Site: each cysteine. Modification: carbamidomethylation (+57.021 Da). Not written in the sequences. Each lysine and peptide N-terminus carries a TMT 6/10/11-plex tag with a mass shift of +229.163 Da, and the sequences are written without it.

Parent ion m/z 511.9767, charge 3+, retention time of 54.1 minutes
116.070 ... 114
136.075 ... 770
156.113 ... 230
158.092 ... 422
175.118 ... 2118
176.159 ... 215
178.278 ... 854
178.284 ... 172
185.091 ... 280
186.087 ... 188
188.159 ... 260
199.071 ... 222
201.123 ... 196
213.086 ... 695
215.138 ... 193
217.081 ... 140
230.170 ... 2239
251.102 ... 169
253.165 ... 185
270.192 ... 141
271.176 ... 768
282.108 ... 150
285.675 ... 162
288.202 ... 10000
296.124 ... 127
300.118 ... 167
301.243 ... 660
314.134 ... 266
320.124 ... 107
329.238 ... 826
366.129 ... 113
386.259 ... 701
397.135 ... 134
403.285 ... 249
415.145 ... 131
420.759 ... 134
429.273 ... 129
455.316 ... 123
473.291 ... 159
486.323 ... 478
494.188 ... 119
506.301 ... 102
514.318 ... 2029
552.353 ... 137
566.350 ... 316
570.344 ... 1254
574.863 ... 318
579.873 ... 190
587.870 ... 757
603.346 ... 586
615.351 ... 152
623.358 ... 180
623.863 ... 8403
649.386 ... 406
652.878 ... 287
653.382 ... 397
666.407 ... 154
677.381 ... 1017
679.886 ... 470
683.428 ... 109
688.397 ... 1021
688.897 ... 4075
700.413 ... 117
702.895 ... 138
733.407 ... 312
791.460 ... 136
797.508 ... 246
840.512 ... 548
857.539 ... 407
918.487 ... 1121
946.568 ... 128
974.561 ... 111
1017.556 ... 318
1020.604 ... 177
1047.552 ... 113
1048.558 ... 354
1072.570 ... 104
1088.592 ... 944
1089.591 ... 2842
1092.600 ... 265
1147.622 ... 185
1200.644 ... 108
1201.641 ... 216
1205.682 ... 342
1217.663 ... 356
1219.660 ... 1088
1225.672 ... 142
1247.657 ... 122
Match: VGQYPKDLR (prob. 0.99)
Mods: only the fixed ones | Explained intensity: 61% | Cleavages seen: 7 of 8 | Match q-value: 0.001 | Protein match: Complement C3 (C3, A0A8C0NYP3)
Fragment matches: 136.08 is Y immonium | 158.09 is y1-NH3 | 175.12 is y1 | 186.09 is internal GQ | 230.17 is intact tag | 270.19 is y2-H2O | 271.18 is y2-NH3 | 288.20 is y2 | 301.24 is a1 | 329.24 is b1 | 386.26 is b2 | 420.76 is y5-NH3++ | 429.27 is y5++ | 455.32 is internal PK | 473.29 is internal KD | 486.32 is a3 | 506.30 is precursor-NH3+++ | 514.32 is b3 | 566.35 is b6++ | 570.34 is internal PKD | 603.35 is y8++ | 615.35 is b7-NH3++ | 623.86 is b7++ | 649.39 is a4 | 677.38 is b4 | 683.43 is internal PKDL | 733.41 is internal YPKD | 840.51 is y5-NH3 | 857.54 is y5 | 1020.60 is y6 | 1205.68 is y8

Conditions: The study's record names Canis lupus familiaris and Angiostrongylus vasorum. Sample conditions: material: plasma (citrate); health: healthy; tmt channels: Angiostrongylus vasorum ESP-treated and PBS control, 5 dogs each; extract: post-polymer N-terminal peptides (TAILS). Proteolysis: trypsin. Mass spectrometer: Orbitrap Fusion Lumos. Fragmentation method: HCD.